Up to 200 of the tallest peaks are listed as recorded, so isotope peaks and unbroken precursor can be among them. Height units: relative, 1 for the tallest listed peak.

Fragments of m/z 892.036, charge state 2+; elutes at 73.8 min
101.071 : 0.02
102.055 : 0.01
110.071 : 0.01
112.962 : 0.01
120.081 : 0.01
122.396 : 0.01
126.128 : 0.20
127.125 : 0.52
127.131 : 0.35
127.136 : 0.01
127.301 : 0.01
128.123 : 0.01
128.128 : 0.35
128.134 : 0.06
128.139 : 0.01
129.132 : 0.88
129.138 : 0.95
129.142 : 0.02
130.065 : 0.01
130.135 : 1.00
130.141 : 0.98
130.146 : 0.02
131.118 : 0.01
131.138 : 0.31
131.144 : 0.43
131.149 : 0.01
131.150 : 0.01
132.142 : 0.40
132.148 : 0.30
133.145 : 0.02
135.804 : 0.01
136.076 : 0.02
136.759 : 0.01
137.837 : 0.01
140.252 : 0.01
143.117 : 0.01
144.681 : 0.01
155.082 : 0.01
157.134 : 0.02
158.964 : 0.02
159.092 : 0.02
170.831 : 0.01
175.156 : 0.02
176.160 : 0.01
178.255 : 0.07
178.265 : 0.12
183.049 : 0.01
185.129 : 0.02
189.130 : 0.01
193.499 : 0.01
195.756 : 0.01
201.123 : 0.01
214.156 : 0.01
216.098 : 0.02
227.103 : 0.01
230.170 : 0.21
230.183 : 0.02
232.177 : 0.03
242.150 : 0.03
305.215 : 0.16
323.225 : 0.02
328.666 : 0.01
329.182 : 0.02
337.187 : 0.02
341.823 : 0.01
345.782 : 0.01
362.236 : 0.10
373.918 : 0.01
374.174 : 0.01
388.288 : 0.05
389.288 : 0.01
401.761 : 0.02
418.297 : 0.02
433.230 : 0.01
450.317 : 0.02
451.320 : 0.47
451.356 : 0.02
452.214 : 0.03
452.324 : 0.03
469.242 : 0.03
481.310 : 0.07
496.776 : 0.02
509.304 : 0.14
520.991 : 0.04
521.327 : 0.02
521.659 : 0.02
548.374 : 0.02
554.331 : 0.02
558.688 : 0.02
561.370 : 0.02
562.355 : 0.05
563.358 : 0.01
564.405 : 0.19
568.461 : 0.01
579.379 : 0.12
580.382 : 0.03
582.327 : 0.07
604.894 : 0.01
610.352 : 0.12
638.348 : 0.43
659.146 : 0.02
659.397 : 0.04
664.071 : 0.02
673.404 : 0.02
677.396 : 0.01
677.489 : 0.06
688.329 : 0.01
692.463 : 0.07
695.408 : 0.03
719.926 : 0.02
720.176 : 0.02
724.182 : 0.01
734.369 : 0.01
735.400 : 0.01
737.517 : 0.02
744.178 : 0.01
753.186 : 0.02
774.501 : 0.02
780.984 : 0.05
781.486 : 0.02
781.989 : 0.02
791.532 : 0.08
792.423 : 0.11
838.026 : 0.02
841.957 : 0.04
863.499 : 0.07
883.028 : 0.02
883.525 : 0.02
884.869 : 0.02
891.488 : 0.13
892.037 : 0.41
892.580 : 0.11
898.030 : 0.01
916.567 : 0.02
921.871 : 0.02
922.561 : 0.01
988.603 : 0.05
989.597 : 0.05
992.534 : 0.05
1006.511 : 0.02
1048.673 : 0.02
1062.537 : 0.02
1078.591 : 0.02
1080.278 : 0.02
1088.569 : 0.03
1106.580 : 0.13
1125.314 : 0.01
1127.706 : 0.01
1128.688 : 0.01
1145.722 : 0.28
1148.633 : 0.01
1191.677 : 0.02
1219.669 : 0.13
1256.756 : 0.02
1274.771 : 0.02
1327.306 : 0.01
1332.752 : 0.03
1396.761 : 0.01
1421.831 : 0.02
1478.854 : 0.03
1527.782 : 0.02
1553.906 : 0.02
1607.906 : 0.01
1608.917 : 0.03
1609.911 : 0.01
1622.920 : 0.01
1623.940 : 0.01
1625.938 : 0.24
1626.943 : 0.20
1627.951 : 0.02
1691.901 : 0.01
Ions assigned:
- y1, 451.320
- y2, 564.405
- y3, 677.489
- y4, 791.532
- y7, 1048.673
- y8, 1145.722
- y9, 1274.771
- y10, 1421.831
- b1, 362.236
- b2, 509.304
- b3, 638.348
- b4, 735.400
- b5, 792.423
- b7, 992.534
- b8, 1106.580
- b9, 1219.669
- b10, 1332.752
- y4-NH3, 774.501
- y8-H2O, 1127.706
- y8-NH3, 1128.688
- y9-H2O, 1256.756
- b8-H2O, 1088.569
- a2, 481.310
- a3, 610.352
- a8, 1078.591
- a9, 1191.677
- precursor-H2O(2+), 883.028
- precursor(2+), 892.037
- internal PG, 155.082
- internal VT, 201.123
- internal TN, 216.098
- internal EP, 227.103
- internal TNI, 329.182
- internal FEP, 374.174
- internal PGVTN, 469.242
- internal PGVTNI, 582.327
- imm E, 102.055
- imm F, 120.081
- intact tag, 305.215
- tag reporter, 126.128
- tag reporter, 127.125
- tag reporter, 127.131
- tag reporter, 127.136
- tag reporter, 128.123
- tag reporter, 128.128
- tag reporter, 128.134
- tag reporter, 128.139
- tag reporter, 129.132
- tag reporter, 129.138
- tag reporter, 129.142
- tag reporter, 130.135
- tag reporter, 130.141
- tag reporter, 130.146
- tag reporter, 131.138
- tag reporter, 131.144
- tag reporter, 131.149
- tag reporter, 131.150
- tag reporter, 132.142
- tag reporter, 132.148
- tag reporter, 133.145
- y1 13C, 452.324
- precursor-H2O(2+) 13C, 883.525
Suggested sequence: [+304.2071]-GFEPGVTNILK[+304.2071], very high
Chemical formula: C70[13C]14H137N15[15N]4O22
Calculated mass: 1782.0537 Da
Bond coverage: 9 of 10
Protein match: Periostin (Postn, Q62009)
Location: 578-588
Taxon: Mus musculus
Observed mass: 1782.057 Da
Residues whose order the peaks leave open: V6-T7

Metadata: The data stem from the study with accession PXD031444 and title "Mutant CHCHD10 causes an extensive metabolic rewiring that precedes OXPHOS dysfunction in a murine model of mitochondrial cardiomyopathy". Taxonomy: Mus musculus. Conditions of this sample: material: heart. Digestion: trypsin. Fragmentation: HCD; instrument: Orbitrap Fusion Lumos.